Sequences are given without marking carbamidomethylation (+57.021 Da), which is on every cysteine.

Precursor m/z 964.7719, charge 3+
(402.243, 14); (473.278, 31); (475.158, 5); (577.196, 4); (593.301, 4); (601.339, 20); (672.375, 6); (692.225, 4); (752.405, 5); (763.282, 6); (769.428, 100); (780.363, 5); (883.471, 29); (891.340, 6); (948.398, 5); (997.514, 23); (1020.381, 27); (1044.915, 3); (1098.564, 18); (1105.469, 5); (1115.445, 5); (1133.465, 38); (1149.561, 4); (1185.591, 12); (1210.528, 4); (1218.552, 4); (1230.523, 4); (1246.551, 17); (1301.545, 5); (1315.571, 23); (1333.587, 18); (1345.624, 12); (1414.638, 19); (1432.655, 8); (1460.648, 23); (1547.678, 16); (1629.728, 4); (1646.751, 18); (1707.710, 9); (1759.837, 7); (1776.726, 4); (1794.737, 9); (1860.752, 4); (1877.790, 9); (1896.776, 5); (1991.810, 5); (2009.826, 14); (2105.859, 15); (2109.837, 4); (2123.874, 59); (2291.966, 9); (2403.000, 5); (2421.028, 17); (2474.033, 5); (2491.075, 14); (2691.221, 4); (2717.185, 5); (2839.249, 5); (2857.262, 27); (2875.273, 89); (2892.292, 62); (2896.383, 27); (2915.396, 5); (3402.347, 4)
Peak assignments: [(402.243, "y3 +NLR"), (473.278, "y4 +A"), (601.339, "y5 +Q"), (672.375, "y6 +A"), (769.428, "y7 +P"), (883.471, "y8 +N"), (997.514, "y9 +N"), (1098.564, "y10 +T"), (1185.591, "y11 +S"), (593.301, "y11^2"), (1345.624, "y12 +C"), (1460.648, "y13 +D"), (780.363, "y14^2 +V"), (1646.751, "y15 +S"), (1759.837, "y16 +L"), (475.158, "b4"), (763.282, "b6 +KC"), (891.340, "b7 +Q"), (1020.381, "b8 +E"), (1133.465, "b9 +I"), (1246.551, "b10 +L"), (1333.587, "b11 +S"), (1432.655, "b12 +V"), (1547.678, "b13 +D"), (1707.710, "b14 +C"), (1794.737, "b15 +S"), (948.398, "b16^2 +T"), (2009.826, "b17 +N"), (2123.874, "b18 +N"), (2291.966, "b20 +PA"), (2491.075, "b22 +QA"), (752.405, "y7-17"), (1629.728, "y15-17"), (1115.445, "b9-18"), (1315.571, "b11-18"), (1414.638, "b12-18"), (1776.726, "b15-18"), (1877.790, "b16-18"), (1991.810, "b17-18"), (2105.859, "b18-18"), (2403.000, "b21-17"), (2474.033, "b22-17"), (1105.469, "a9"), (1218.552, "a10"), (2892.292, "parent")]
Leading candidate: GQCEKCQEILSVDCSTNNPAQANLR
Reliability: 99%
Lower-ranked matches: none
Molecular formula: C114H190N38O44S3
Calculated mass: 2891.2960 Da
Share of listed intensity explained: 77%
Bond coverage: 18 of 24
Protein: Clusterin (Clu, Q06890)
Protein positions: 299-323
Protein's organism: Mus musculus
Precursor neutral mass: 2891.294 Da

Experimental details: The sample comes from Mus musculus. Recorded for this sample: material: sperm from caudal epididymis; time: 8 weeks old; multiplexed genotypes: Tmem232 knockout and wild type. Enzyme used for proteolysis: trypsin. The measurements were made on timsTOF Pro. Fragment m/z values are singly charged equivalents where a charge could be assigned, and as recorded otherwise.